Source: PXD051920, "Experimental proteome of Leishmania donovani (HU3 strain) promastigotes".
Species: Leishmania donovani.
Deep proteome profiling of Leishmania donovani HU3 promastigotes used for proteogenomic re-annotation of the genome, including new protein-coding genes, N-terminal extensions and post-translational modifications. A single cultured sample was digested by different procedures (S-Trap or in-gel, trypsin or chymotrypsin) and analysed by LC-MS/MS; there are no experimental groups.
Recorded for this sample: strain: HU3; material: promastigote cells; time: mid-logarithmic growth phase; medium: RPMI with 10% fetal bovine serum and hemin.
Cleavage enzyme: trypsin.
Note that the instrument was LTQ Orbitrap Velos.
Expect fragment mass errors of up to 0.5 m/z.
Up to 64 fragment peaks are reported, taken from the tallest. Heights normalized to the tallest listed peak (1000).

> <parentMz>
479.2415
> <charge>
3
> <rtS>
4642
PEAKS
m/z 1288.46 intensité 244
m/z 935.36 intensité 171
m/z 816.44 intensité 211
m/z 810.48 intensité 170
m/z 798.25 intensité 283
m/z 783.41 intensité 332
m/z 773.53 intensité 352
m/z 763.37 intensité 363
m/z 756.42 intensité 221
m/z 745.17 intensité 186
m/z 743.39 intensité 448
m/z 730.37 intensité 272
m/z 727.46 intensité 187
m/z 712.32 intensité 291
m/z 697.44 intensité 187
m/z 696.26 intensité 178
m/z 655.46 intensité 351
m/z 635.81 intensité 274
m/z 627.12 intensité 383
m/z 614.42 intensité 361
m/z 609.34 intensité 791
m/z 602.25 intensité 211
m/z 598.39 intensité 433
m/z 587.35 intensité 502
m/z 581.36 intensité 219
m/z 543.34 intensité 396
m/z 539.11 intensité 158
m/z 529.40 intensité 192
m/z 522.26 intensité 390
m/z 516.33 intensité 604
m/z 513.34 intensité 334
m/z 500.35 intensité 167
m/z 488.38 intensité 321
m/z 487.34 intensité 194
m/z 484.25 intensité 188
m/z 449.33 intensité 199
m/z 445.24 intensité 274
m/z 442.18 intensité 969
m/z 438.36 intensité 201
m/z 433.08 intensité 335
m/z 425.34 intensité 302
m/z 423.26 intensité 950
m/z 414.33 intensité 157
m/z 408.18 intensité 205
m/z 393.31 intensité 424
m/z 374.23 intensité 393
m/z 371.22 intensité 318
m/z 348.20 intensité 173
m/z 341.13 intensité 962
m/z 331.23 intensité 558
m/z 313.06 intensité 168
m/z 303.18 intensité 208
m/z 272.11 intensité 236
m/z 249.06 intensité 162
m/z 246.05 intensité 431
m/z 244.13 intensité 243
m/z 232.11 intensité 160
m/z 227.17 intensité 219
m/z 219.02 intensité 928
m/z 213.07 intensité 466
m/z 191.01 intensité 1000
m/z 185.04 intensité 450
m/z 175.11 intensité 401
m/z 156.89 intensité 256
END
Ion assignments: [(244.13, "y2"), (341.13, "y3"), (442.18, "y4"), (543.34, "y5"), (272.11, "y5^2"), (816.44, "y7"), (609.34, "y10^2"), (1288.46, "y11"), (219.02, "b2"), (935.36, "y8-H2O"), (635.81, "y11-H2O^2"), (602.25, "b5-H2O"), (438.36, "b7-H2O^2"), (539.11, "b9-H2O^2"), (191.01, "a2")]
Sequence: FATYHC(cam)LTTPPK, probability 99%
Modified residues: carbamidomethylation on C6
Elemental formula: C66H98N16O18S
Monoisotopic mass: 1434.6966 Da
Precursor error: +4.2 ppm
Intensity explained: 31%
Backbone bonds with an ion: 7 of 11
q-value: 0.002
Species: Leishmania donovani
Observed mass: 1434.703 Da
Order not fixed by the main ion series: T3-H5, C6-L7, P11-K12